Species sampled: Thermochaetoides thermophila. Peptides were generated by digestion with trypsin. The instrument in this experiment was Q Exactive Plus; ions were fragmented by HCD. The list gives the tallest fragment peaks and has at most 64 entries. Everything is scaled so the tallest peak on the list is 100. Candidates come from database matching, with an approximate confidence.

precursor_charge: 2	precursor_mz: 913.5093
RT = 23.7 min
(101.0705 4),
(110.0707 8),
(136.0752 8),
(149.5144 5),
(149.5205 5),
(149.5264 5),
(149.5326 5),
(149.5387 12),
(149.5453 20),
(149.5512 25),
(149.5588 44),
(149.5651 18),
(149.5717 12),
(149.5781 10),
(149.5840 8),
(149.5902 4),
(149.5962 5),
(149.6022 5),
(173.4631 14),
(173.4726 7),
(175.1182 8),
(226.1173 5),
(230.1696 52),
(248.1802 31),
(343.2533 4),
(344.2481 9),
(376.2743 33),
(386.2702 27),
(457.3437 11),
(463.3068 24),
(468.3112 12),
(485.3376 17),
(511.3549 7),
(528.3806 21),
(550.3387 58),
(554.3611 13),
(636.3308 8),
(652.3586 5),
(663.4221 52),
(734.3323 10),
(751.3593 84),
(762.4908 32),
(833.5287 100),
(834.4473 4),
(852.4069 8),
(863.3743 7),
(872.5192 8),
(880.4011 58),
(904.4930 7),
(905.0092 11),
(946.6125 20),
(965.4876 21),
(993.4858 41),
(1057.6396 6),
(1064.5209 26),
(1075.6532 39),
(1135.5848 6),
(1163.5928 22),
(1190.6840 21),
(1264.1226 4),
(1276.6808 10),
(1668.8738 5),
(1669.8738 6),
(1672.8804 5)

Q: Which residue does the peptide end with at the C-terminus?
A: Residue: lysine (K).

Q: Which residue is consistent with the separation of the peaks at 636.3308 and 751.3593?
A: Gap of 115.0285 observed, consistent with residue mass 115.0269 for aspartate (D).

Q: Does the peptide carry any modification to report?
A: Yes. Modification list: a TMT 6/10/11-plex tag on the N-terminus, trioxidation on C3 and a TMT 6/10/11-plex tag on K12.

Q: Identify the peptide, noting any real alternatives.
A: [TMT6plex]-RVC[Trioxidation]DEIAVISSK[TMT6plex]
How sure: fairly confident

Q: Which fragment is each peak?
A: 376.2743 is y1+ +K[TMT6plex], 463.3068 is y2+ +S, 550.3387 is y3+ +S, 663.4221 is y4+ +I, 762.4908 is y5+ +V, 833.5287 is y6+ +A, 946.6125 is y7+ +I, 1075.6532 is y8+ +E, 1190.6840 is y9+ +D, 386.2702 is b1+ +[TMT6plex]-R, 485.3376 is b2+ +V, 636.3308 is b3+ +C[Trioxidation], 751.3593 is b4+ +D, 880.4011 is b5+ +E, 993.4858 is b6+ +I, 1064.5209 is b7+ +A, 1163.5928 is b8+ +V, 1276.6808 is b9+ +I, 1057.6396 is y8-H2O+, 468.3112 is b2-NH3+, 734.3323 is b4-NH3+, 863.3743 is b5-NH3+, 457.3437 is a2+, 852.4069 is a5+, 965.4876 is a6+, 904.4930 is precursor-H2O++, 230.1696 is tag ion

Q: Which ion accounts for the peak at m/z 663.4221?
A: Identity of m/z 663.4221: y4+ - the last 4 residues (ISSK), charge 1+.

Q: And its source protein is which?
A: 40S ribosomal protein S17-like protein (CTHT_0037790, G0S871, Chaetomium thermophilum), residues 33 to 44.